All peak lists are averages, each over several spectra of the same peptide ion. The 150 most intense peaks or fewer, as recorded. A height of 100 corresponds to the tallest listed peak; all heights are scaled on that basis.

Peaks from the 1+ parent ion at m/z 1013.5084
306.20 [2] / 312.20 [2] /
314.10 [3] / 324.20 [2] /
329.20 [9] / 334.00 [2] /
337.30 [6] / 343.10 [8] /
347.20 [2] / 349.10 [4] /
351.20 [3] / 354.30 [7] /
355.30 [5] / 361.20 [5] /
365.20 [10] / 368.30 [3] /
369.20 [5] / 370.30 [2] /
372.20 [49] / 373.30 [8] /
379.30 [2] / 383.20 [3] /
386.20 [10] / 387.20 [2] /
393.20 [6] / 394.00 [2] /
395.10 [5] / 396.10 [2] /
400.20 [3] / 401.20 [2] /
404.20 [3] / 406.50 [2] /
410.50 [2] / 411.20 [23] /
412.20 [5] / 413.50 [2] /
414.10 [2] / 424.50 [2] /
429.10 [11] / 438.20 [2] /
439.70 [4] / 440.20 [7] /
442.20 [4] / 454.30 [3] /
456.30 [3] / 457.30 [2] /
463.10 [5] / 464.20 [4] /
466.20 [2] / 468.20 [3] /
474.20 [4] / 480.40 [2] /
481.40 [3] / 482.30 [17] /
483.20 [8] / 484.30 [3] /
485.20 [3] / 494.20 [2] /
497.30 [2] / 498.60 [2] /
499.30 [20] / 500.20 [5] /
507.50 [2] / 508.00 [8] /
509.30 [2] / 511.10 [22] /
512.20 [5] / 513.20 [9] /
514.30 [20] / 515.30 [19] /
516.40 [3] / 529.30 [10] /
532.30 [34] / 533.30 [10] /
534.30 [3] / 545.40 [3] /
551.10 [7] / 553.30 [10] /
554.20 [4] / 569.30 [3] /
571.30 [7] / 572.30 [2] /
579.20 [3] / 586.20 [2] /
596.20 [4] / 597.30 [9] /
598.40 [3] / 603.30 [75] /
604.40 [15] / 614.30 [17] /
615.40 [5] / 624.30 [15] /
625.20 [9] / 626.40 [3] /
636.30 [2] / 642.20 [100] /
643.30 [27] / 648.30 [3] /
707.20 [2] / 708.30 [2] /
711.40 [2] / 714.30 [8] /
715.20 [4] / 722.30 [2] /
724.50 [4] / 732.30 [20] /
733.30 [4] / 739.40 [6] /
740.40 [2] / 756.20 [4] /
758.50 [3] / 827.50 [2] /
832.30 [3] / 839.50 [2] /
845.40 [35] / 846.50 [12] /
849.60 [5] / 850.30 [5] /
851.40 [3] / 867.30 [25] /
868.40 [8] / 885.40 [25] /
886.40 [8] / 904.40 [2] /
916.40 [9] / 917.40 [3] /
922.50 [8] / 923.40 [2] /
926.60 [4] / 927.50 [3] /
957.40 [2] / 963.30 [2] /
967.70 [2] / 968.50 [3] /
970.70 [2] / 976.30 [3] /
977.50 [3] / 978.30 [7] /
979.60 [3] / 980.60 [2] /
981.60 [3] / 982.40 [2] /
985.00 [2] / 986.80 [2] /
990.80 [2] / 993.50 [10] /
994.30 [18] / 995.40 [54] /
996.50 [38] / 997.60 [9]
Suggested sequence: PALEAC(+57.02)PQK
Conf.: 99%
Runners-up: -
Chemical formula: C43H72N12O14S; Monoisotopic mass: 1012.5012 Da; Order not shown by the fragments: P7-Q8
Matched peaks:
642.20: b_6
603.30: y_5
995.40: p-H2O
372.20: y_3
845.40: y_7
532.30: y_4
643.30: b_6 13C
867.30: b_8
411.20: b_4
732.30: y_6
614.30: a_6
482.30: b_5
624.30: b_6-H2O
604.40: y_5 13C
846.50: y_7 13C
533.30: y_4 13C
916.40: y_8
714.30: y_6-H2O
373.30: y_3 13C
868.40: b_8 13C
412.20: b_4 13C
733.30: y_6 13C
715.20: y_6-H2O 13C
917.40: y_8 13C

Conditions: Biological source: Escherichia coli. Spectra were acquired by CID fragmentation. Fragments were measured at unit resolution, so match them within 0.5 m/z.